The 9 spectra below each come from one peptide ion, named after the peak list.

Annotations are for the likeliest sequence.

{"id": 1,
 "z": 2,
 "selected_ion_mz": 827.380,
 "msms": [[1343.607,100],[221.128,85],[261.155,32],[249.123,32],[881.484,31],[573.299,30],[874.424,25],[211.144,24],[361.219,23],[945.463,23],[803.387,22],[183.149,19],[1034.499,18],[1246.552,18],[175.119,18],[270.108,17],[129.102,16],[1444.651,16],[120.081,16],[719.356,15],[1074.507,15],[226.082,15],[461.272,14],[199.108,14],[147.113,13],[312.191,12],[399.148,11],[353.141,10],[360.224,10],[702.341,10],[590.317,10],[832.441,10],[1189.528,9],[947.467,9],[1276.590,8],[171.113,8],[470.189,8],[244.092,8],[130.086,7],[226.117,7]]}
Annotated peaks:
* 120.081 = F immonium
* 129.102 = y1-H2O+
* 130.086 = y1-NH3+
* 147.113 = y1+
* 221.128 = a2+
* 226.082 = int(EN-H2O)
* 244.092 = int(EN)
* 249.123 = b2+
* 261.155 = y2+
* 360.224 = y3+
* 461.272 = y4+
* 590.317 = y5+
* 719.356 = y6+
* 832.441 = y7+
* 947.467 = y8+
* 1034.499 = y9+
* 1276.590 = y11+
Likeliest peptide: TFENQSDIEETVNK [99%]
Monoisotopic mass: 1652.7530 Da
Protein match: Uncharacterized protein LOC118274607 (LOC118274607, A0A9R0ENQ0)
Taxon: Spodoptera frugiperda
Order not shown by the fragments: T1-F2, N4-Q5

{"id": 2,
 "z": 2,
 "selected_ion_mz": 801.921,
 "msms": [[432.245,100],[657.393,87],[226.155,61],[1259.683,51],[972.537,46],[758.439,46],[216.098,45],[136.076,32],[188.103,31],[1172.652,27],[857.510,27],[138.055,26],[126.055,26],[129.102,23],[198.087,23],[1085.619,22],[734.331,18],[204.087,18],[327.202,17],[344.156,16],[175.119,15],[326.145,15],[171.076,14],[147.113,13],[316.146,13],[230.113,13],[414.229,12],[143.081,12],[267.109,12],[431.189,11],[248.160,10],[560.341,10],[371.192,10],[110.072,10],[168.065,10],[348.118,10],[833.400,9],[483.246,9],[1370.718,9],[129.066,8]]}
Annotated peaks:
* 129.102 = y1-H2O+
* 147.113 = y1+
* 188.103 = a2+
* 198.087 = b2-H2O+
* 216.098 = b2+
* 226.155 = int(PK)
* 230.113 = int(TQ)
* 248.160 = y2+
* 326.145 = b3-H2O+
* 327.202 = int(TPK)
* 344.156 = b3+
* 431.189 = b4+
* 432.245 = y4+
* 560.341 = y5+
* 657.393 = y6+
* 758.439 = y7+
* 857.510 = y8+
* 972.537 = y9+
* 1085.619 = y10+
* 1172.652 = y11+
* 1259.683 = y12+
* 1370.718 = y13-NH3+
Likeliest peptide: NTQSSLDVTPKPSTK [99%]
Monoisotopic mass: 1601.8261 Da
Order not shown by the fragments: N1-T2, P12-S13

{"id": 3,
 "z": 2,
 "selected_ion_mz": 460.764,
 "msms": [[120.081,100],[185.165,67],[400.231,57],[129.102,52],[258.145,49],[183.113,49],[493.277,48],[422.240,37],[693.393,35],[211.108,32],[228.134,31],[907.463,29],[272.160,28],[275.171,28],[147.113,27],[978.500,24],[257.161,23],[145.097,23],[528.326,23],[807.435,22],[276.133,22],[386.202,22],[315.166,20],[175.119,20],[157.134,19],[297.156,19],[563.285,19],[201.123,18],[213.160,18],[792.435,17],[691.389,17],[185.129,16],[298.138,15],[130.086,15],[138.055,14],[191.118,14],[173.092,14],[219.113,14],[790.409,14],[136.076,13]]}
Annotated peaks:
* 120.081 = F immonium
* 129.102 = y1-H2O+
* 130.086 = y1-NH3+
* 147.113 = y1+
* 157.134 = int(LA-CO)
* 183.113 = int(SL-H2O)
* 185.129 = int(LA)
* 191.118 = int(AF-CO)
* 201.123 = int(SL)
* 211.108 = b2-NH3+
* 219.113 = int(AF)
* 228.134 = b2+
* 257.161 = y2-H2O+
* 258.145 = y2-NH3+
* 272.160 = int(SLA)
* 275.171 = y2+
* 276.133 = int(FQ)
* 297.156 = b3-H2O+
* 298.138 = b3-NH3+
* 315.166 = b3+
* 386.202 = int(NSLA)
* 422.240 = y3+
* 493.277 = y4+
* 693.393 = y6+
* 790.409 = y7-NH3+
* 807.435 = y7+
Likeliest peptide: LNSLAFQK [99%]
Monoisotopic mass: 919.5127 Da
Protein match: NTF2-related export protein (LOC118267161, A0A2H1X255)
Taxon: Spodoptera frugiperda
Order not shown by the fragments: none

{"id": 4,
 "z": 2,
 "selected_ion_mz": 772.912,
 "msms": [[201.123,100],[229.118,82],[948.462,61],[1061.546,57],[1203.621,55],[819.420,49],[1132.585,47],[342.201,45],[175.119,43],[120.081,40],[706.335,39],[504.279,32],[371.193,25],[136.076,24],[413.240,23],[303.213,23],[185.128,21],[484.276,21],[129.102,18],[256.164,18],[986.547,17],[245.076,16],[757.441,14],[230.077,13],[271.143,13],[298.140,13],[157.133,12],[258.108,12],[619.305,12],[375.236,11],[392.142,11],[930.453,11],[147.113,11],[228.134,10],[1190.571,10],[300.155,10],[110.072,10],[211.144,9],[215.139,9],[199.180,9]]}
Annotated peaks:
* 157.133 = int(IA-CO)
* 175.119 = y1+
* 185.128 = int(IA)
* 201.123 = a2+
* 229.118 = b2+
* 245.076 = int(DE)
* 256.164 = int(IAA)
* 342.201 = b3+
* 375.236 = y3+
* 413.240 = b4+
* 484.276 = b5+
* 504.279 = y4+
* 619.305 = y5+
* 706.335 = y6+
* 819.420 = y7+
* 930.453 = y8-H2O+
* 948.462 = y8+
* 1061.546 = y9+
* 1132.585 = y10+
* 1203.621 = y11+
Likeliest peptide: DLIAALEISDETVR [99%]
Monoisotopic mass: 1543.8094 Da
Order not shown by the fragments: D1-L2, T12-V13

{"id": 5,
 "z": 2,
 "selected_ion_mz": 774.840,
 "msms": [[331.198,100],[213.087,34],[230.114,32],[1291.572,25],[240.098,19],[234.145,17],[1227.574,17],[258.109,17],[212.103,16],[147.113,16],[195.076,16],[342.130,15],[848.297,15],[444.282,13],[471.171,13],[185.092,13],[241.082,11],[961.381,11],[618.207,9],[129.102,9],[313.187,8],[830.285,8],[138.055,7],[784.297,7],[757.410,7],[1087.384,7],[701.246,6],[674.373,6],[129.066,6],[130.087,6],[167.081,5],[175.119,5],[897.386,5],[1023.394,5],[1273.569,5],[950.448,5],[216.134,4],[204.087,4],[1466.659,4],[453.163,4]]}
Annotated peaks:
* 129.102 = y1-H2O+
* 130.087 = y1-NH3+
* 147.113 = y1+
* 167.081 = int(PS-H2O)
* 185.092 = int(PS)
* 213.087 = int(PD)
* 216.134 = y2-H2O+
* 230.114 = a2+
* 234.145 = y2+
* 240.098 = b2-H2O+
* 241.082 = b2-NH3+
* 258.109 = b2+
* 313.187 = y3-H2O+
* 331.198 = y3+
* 342.130 = int(EPD)
* 444.282 = y4+
* 453.163 = b4-NH3+
* 471.171 = int(EPDE)
* 618.207 = int(PDEEM(ox))
* 674.373 = y6+
* 757.410 = y7-CH4SO+
* 950.448 = y8+
* 1087.384 = b9-H2O+
* 1227.574 = y11-CH4SO+
* 1273.569 = y11-H2O+
* 1291.572 = y11+
Likeliest peptide: QEPDEEM(ox)TEIPSK [99%]
Monoisotopic mass: 1547.6661 Da
Protein match: Cleavage and polyadenylation specificity factor subunit 2 (LOC118275421, A0A9R0DDK4)
Taxon: Spodoptera frugiperda
Order not shown by the fragments: Q1-E2, P3-E5, E6-M7, T8-E9

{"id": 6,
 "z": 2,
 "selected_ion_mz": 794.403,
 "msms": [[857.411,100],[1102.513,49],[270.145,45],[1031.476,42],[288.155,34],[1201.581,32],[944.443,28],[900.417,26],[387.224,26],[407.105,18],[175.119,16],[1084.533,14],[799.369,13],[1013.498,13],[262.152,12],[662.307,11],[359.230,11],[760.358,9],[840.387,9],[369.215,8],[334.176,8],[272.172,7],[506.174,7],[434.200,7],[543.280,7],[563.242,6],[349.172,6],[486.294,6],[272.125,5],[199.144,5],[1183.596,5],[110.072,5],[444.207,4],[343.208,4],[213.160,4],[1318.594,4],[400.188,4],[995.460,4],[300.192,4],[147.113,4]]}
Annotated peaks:
* 175.119 = y1+
* 199.144 = int(VV)
* 213.160 = int(LV)
* 262.152 = y2+
* 270.145 = b3-H2O+
* 272.125 = int(SSP)
* 288.155 = b3+
* 300.192 = int(SLV)
* 359.230 = a4+
* 369.215 = b4-H2O+
* 387.224 = b4+
* 486.294 = b5+
* 760.358 = y8+
* 840.387 = y9-NH3+
* 857.411 = y9+
* 944.443 = y10+
* 1031.476 = y11+
* 1102.513 = y12+
* 1201.581 = y13+
Likeliest peptide: SSLVVASSPPSGGAESR [99%]
Monoisotopic mass: 1586.7900 Da
Protein match: non-specific serine/threonine protein kinase (LOC118276640, A0A9R0DZ51)
Taxon: Spodoptera frugiperda
Order not shown by the fragments: S1-L3, P10-E15

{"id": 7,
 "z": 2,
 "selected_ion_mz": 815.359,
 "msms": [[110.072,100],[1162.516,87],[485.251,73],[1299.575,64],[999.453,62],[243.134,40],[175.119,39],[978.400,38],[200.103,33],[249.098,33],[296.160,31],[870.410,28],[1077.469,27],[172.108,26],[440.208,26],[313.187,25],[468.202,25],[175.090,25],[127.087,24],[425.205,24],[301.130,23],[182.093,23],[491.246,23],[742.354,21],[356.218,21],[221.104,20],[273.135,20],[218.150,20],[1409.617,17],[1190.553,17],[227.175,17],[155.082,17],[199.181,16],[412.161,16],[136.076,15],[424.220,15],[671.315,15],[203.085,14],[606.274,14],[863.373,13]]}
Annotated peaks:
* 110.072 = H immonium
* 136.076 = Y immonium
* 172.108 = int(QA-CO)
* 175.090 = a2+
* 175.119 = y1+
* 200.103 = int(QA)
* 203.085 = b2+
* 273.135 = int(HY-CO)
* 301.130 = int(HY)
* 440.208 = a4+
* 468.202 = b4+
* 485.251 = y3+
* 671.315 = y5+
* 742.354 = y6+
* 870.410 = y7+
* 999.453 = y8+
* 1162.516 = y9+
* 1299.575 = y10+
* 1409.617 = y11-H2O+
Likeliest peptide: AMQHYEQAADYFR [99%]
Monoisotopic mass: 1628.7042 Da
Order not shown by the fragments: A1-M2, A9-D10, Y11-F12

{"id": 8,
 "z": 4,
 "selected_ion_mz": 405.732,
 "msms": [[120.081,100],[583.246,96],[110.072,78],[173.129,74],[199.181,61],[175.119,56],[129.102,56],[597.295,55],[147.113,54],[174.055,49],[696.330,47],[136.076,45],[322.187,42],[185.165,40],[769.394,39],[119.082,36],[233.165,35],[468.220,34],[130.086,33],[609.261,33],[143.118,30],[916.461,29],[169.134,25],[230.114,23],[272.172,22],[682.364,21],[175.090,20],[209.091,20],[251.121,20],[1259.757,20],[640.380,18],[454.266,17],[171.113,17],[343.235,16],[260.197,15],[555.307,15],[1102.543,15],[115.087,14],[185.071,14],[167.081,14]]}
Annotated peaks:
* 110.072 = H immonium
* 129.102 = y1-H2O+
* 130.086 = y1-NH3+
* 147.113 = y1+
* 230.114 = b2+
* 260.197 = y2+
* 640.380 = y6+
* 1259.757 = y12+
Likeliest peptide: TQMAVRPPVAATHIK [90%]
Monoisotopic mass: 1618.8977 Da
Order not shown by the fragments: T1-Q2, A4-V9, A10-H13

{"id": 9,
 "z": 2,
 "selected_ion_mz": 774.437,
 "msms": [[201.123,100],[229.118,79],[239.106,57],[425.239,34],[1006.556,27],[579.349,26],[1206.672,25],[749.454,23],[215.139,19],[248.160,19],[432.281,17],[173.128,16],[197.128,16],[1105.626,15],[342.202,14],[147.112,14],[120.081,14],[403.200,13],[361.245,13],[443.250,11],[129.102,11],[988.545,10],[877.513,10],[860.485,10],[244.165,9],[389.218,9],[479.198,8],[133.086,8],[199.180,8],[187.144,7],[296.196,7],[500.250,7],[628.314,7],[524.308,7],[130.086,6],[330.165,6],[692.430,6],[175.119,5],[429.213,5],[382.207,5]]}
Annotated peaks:
* 120.081 = F immonium
* 129.102 = y1-H2O+
* 130.086 = y1-NH3+
* 147.112 = y1+
* 187.144 = int(IT-CO)
* 197.128 = int(IT-H2O)
* 201.123 = a2+
* 215.139 = int(IT)
* 229.118 = b2+
* 248.160 = y2+
* 330.165 = int(TVE)
* 342.202 = b3+
* 361.245 = y3+
* 389.218 = int(GIFA)
* 425.239 = b4-H2O+
* 432.281 = y4+
* 443.250 = b4+
* 524.308 = b5-H2O+
* 579.349 = y5+
* 692.430 = y6+
* 749.454 = y7+
* 860.485 = y8-NH3+
* 877.513 = y8+
* 988.545 = y9-H2O+
* 1006.556 = y9+
* 1105.626 = y10+
* 1206.672 = y11+
Likeliest peptide: DIITVEQGIFALTK [99%]
Monoisotopic mass: 1546.8607 Da
Order not shown by the fragments: D1-I2

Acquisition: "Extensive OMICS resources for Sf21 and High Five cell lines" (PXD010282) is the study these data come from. Organisms in this study: Spodoptera frugiperda and Trichoplusia ni. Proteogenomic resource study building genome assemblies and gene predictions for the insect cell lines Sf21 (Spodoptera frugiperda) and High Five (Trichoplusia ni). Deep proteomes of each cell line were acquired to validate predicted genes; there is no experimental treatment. Cleavage enzyme: trypsin. Where isotope peaks gave a fragment's charge, it was converted to its singly charged m/z.